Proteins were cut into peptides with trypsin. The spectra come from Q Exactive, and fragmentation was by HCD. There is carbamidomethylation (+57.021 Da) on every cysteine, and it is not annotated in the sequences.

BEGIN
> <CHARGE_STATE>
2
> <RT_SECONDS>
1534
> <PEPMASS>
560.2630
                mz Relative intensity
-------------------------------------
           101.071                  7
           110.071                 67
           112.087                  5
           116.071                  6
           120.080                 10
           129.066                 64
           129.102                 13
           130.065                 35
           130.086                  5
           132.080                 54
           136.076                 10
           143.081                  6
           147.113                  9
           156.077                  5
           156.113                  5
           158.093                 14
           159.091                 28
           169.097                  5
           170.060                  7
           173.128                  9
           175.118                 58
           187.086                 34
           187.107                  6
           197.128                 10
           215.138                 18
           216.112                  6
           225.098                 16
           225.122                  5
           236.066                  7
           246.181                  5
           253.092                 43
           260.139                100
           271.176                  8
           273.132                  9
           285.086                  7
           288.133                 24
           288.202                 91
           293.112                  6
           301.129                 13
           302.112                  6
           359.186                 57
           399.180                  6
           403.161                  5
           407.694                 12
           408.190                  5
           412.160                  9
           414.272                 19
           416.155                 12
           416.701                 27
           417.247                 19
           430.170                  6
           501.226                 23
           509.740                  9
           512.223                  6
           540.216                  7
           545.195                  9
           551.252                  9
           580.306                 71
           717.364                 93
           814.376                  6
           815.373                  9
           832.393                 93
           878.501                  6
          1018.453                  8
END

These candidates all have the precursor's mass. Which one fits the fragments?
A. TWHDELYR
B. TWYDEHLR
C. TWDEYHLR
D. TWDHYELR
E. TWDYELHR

(D)
Matched fragment ions of the b and y series: 7 for A, 6 for B, 9 for C, 12 for D and 8 for E.

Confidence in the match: near certain
Explained peaks: immonium H at 110.07, immonium R-NH3 at 112.09, immonium Y at 136.08, y1-NH3 at 158.09, immonium W at 159.09, y1 at 175.12, DH-CO internal at 225.10, DH internal at 253.09, a2 at 260.14, y2-NH3 at 271.18, HY-CO internal at 273.13, b2 at 288.13, y2 at 288.20, YE internal at 293.11, HY internal at 301.13, WD internal at 302.11, y5²⁺ at 359.19, b3 at 403.16, y6-H2O²⁺ at 407.69, y6-NH3²⁺ at 408.19, HYE-H2O internal at 412.16, DHY internal at 416.16, y6²⁺ at 416.70, y3 at 417.25, HYE internal at 430.17, y7-NH3²⁺ at 501.23, y7²⁺ at 509.74, a4 at 512.22, b4 at 540.22, DHYE internal at 545.20, precursor-H2O²⁺ at 551.25, y4 at 580.31, y5 at 717.36, y6-H2O at 814.38, y6-NH3 at 815.37, y6 at 832.39